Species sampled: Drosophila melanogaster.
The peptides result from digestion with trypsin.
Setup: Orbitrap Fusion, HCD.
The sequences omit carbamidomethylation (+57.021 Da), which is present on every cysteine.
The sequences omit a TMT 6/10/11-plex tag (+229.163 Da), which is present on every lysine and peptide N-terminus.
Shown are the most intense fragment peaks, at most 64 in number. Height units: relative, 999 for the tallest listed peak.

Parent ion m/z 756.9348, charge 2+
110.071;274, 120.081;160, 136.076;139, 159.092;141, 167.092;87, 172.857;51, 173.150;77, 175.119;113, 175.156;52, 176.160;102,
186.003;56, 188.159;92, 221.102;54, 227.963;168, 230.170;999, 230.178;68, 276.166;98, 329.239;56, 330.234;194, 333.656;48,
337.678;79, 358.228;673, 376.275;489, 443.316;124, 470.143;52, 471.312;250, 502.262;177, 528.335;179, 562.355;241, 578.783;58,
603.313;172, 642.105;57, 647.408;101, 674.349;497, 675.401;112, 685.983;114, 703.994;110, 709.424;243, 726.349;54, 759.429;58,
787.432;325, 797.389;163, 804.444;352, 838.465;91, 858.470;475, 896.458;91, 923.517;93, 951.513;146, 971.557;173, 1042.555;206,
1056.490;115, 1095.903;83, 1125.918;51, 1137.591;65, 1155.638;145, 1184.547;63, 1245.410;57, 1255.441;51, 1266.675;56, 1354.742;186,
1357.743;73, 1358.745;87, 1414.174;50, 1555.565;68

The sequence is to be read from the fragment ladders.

From precursor m/z 756.9348 and charge 2+, the neutral mass comes to 1511.855 Da.

The y ladder begins at 19.018 (water plus a proton) and is read from the C-terminus:
y1 376.275: +357.257 = K(+229.16)
y2 562.355: +186.080 = W
y3 709.424: +147.069 = F
y4 838.465: +129.041 = E
y6 1042.555: +204.090 = a gap consistent with F + G
y7 1155.638: +113.083 = L/I
Whole peptide (MH+) minus the last y ion: 357.22 = Q with the terminal +229.16

b fragments, read from the N-terminus, starting with one proton (1.007):
b1 358.228: +357.221 = Q with the terminal +229.16
b2 471.312: +113.084 = L/I
b3 528.335: +57.023 = G
b4 675.401: +147.066 = F
b5 804.444: +129.043 = E
b6 951.513: +147.069 = F
b7 1137.591: +186.078 = W
MH+ - H2O - last b ion: 357.26 = K(+229.16)

The matching sequence is QIGFEFWK, which has a calculated mass of 1511.854 Da. Caveat: nothing in these steps tells L from I.

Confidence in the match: very high
Peak identities: {"tag ion": 230.170, "b1": 358.228, "y1": 376.275, "b5": 804.444, "b2": 471.312, "y3": 709.424, "y2": 562.355, "y6": 1042.555, "a1": 330.234, "b3": 528.335, "immonium F": 120.081, "b6": 951.513, "y7": 1155.638, "immonium W": 159.092, "a2": 443.316, "b4": 675.401, "a4": 647.408, "a6": 923.517, "y4": 838.465, "b7": 1137.591}